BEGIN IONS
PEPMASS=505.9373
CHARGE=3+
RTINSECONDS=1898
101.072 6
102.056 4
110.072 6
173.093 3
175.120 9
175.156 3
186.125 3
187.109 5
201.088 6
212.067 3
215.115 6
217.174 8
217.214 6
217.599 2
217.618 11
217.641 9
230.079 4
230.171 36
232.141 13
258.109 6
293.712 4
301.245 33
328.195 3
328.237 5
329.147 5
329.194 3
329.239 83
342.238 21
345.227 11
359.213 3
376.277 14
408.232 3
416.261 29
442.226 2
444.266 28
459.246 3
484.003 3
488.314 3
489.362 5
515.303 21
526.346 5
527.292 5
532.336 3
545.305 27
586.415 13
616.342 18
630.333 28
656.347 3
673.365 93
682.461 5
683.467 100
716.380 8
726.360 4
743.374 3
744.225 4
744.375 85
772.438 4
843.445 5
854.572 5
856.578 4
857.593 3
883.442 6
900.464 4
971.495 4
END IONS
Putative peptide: (+229.16)-VN(+0.98)ADNVGAEALGR, probability 0.99
Monoisotopic mass: 1514.7892 Da
Error: +0.6 ppm
Explained intensity: 68%
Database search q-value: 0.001
Protein: Hemoglobin subunit beta-2 (P11517)
Neutral mass: 1514.790 Da
Peaks accounted for:
102.06,immonium E
173.09,int AE-CO
175.12,y1
201.09,int AE
215.12,y2-NH3
230.08,int DN
230.17,tag ion
232.14,y2
258.11,int GAE
301.25,a1
328.20,y3-NH3
329.15,int DNV
329.24,b1
345.23,y3
416.26,y4
444.27,b2
515.30,b3
527.29,y5-H2O
545.31,y5
616.34,y6
630.33,b4
673.37,y7
716.38,a5
726.36,b5-H2O
744.38,b5
772.44,y8
843.45,b6
883.44,b7-NH3
900.46,b7
971.50,b8

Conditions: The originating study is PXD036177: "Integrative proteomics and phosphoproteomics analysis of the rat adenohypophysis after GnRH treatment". Organism: Rattus norvegicus. Sample conditions: material: adenohypophysis; multiplexed conditions: negative control and GnRH (gonadorelin) treated. Protease used: trypsin. Instrument used: Q Exactive HF. Fragmentation used: HCD.